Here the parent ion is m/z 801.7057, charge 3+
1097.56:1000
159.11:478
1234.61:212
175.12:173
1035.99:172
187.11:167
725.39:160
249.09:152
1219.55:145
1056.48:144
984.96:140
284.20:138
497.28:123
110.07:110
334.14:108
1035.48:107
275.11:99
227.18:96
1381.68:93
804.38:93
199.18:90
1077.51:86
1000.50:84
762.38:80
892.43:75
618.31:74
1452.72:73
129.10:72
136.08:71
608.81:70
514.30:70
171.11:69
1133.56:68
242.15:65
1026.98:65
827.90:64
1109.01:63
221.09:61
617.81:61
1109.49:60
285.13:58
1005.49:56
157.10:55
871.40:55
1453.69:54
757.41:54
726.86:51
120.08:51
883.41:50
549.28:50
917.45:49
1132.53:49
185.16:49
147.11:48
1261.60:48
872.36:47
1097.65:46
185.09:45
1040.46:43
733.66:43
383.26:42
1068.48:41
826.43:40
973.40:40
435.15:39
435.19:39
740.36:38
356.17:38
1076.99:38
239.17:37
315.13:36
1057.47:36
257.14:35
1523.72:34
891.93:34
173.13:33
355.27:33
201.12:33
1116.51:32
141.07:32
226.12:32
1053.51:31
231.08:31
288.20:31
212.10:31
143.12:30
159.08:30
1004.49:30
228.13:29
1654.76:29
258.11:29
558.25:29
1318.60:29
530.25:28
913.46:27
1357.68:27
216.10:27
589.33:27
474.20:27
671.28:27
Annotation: {"110.07": "Imm-H", "120.08": "Imm-F", "141.07": "internal-TG-H2O", "157.10": "internal-PS-CO", "159.08": "internal-TG", "159.11": "a2", "175.12": "y1", "185.09": "internal-PS", "187.11": "b2", "212.10": "internal-PN", "221.09": "internal-M[Oxidation]T-CO", "231.08": "internal-M[Oxidation]T-H2O", "249.09": "internal-M[Oxidation]T", "257.14": "internal-FH-CO", "258.11": "internal-EQ", "285.13": "internal-FH", "315.13": "internal-GEQ", "334.14": "b3", "356.17": "internal-AFH", "435.15": "internal-M[Oxidation]TGE", "435.19": "b4", "474.20": "b5-H2O", "514.30": "y4", "549.28": "y10²⁺", "608.81": "y11-H2O²⁺", "617.81": "y11²⁺", "618.31": "y11²⁺ 13C", "725.39": "y6", "726.86": "y13²⁺", "762.38": "y14²⁺", "826.43": "y7", "827.90": "y15²⁺", "883.41": "y16-NH3²⁺", "891.93": "y16²⁺", "913.46": "y8", "984.96": "y18²⁺", "1000.50": "y9", "1026.98": "y19-NH3²⁺", "1035.48": "y19²⁺", "1035.99": "y19²⁺ 13C", "1097.56": "y10", "1109.01": "y20²⁺", "1234.61": "y11", "1381.68": "y12", "1452.72": "y13"}
Proposed sequence: SVM[Oxidation]TGEQMAAFHPSSTPNPLER (confident)
Elemental formula: C101H159N29O35S2
Error: -1.8 ppm
Bonds covered: 16 of 21
Protein: Rho GTPase-activating protein 25 (ARHGAP25, P42331)
Organism: Homo sapiens
Order taken from the database: S1-V2, G5-E6, P17-N18, P19-E21

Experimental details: Sample source (organism): Homo sapiens. Sample conditions: clinical group: histologically normal; time: adult; material: B cells; extract: basic reversed-phase peptide fractionation; method: basic reversed-phase fractionation, LTQ Orbitrap Elite; fraction: 15. Digestion enzyme: trypsin. Ion dissociation was performed by HCD.